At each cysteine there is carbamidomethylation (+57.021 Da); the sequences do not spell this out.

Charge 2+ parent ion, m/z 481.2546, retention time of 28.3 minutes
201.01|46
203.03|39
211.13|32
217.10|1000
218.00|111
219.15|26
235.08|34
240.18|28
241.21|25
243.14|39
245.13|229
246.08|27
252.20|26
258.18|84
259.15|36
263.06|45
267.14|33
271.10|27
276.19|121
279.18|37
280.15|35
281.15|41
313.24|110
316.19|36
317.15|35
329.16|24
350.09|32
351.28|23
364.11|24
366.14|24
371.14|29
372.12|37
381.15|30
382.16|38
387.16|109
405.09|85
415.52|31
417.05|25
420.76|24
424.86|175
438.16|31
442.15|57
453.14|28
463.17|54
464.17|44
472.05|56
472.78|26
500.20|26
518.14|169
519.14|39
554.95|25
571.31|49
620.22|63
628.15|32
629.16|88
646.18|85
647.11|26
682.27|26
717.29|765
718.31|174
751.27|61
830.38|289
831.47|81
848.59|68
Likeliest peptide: MLAQLEEK
Probability correct: 0.99
Monoisotopic mass: 960.4950 Da
Mass error: -0.4 ppm
Protein's organism: Bacillus subtilis
Marked peaks: 217.10: a2, 717.29: y6, 830.38: y7, 245.13: b2, 718.31: y6 isotope, 518.14: y4, 276.19: y2, 387.16: y3-H2O, 629.16: y5-NH3, 405.09: y3, 646.18: y5, 258.18: y2-H2O, 831.47: y7 isotope, 519.14: y4 isotope, 316.19: b3, 628.15: y5-H2O, 647.11: y5 isotope, 500.20: y4-H2O

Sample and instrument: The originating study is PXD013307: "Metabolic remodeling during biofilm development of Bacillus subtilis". In terms of species, the sample is from Bacillus subtilis subsp. subtilis NCIB 3610 = ATCC 6051 = DSM 10. The sample: strain: NCIB 3610; material: pellicle biofilm cells; time: 28 h. Digestion protease: trypsin. Acquired with HCD fragmentation. Fragment m/z values are accurate only to about 0.5.